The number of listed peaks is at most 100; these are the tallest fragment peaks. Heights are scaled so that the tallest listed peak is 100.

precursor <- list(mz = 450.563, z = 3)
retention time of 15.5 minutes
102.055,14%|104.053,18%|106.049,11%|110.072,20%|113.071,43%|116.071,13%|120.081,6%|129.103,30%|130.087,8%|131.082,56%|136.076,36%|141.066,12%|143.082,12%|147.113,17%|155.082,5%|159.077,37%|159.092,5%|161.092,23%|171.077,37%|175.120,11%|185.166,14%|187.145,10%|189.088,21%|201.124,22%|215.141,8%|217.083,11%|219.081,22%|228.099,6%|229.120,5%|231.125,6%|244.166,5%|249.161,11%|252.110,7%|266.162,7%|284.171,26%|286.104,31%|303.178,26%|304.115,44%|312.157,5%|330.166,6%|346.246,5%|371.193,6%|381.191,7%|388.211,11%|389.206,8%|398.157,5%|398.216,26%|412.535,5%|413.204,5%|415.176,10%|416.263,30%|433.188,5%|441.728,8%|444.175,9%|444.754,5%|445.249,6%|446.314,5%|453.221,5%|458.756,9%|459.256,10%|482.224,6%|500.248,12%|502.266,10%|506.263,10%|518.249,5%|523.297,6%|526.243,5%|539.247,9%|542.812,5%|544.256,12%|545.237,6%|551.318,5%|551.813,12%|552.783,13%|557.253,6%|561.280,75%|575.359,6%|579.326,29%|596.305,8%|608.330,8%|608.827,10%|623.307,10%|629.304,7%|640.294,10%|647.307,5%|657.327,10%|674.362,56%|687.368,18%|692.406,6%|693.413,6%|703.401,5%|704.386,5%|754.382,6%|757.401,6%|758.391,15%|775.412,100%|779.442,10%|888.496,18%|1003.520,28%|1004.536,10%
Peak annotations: {"imm(H)": 110.072, "y1-H2O": 129.103, "y1-NH3": 130.087, "a2": 131.082, "imm(Y)": 136.076, "b2-H2O": 141.066, "y1": 147.113, "b2": 159.077, "internal TS-CO": 161.092, "internal TS-H2O": 171.077, "internal IT-CO": 187.145, "internal TS": 189.088, "internal DI-CO": 201.124, "internal IT": 215.141, "internal TD": 217.083, "b3-H2O": 228.099, "internal DI": 229.120, "internal NH": 252.110, "y2-H2O": 266.162, "y2": 284.171, "internal STD-H2O": 286.104, "internal STD": 304.115, "internal TDI-H2O": 312.157, "internal TDI": 330.166, "y3-NH3": 381.191, "y6^2+": 388.211, "y3": 398.216, "internal YNH": 415.176, "b5-H2O": 444.175, "y7^2+": 444.754, "y8^2+": 502.266, "y4-NH3": 544.256, "y9^2+": 552.783, "b6-H2O": 557.253, "y4": 561.280, "y10^2+": 596.305, "y5": 674.362, "y6-H2O": 757.401, "y6-NH3": 758.391, "y6": 775.412, "y7": 888.496, "y8": 1003.520}
Peptide candidates:
1. GTSTDITLYNHK 99%
Modified residues: none | Chemical formula: C58H92N16O21 | Calculated mass: 1348.6623 Da | Source protein: Elongation factor Tu, domain 2 (MMP0738, Q6LZ91) | Residues: 23-34 | Protein's organism: Methanococcus maripaludis

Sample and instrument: Species in the dataset: Nitratidesulfovibrio vulgaris str. Hildenborough and Methanococcus maripaludis S2. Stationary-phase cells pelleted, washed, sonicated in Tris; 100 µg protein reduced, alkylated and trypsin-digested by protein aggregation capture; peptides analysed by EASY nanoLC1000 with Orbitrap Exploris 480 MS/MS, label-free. The sample: treatment: monoculture; material: whole cells; medium: CCMA medium, anaerobic, 37 °C; time: stationary phase. Digestion: trypsin. Fragmentation was carried out by HCD, with Orbitrap Exploris 480 as the instrument.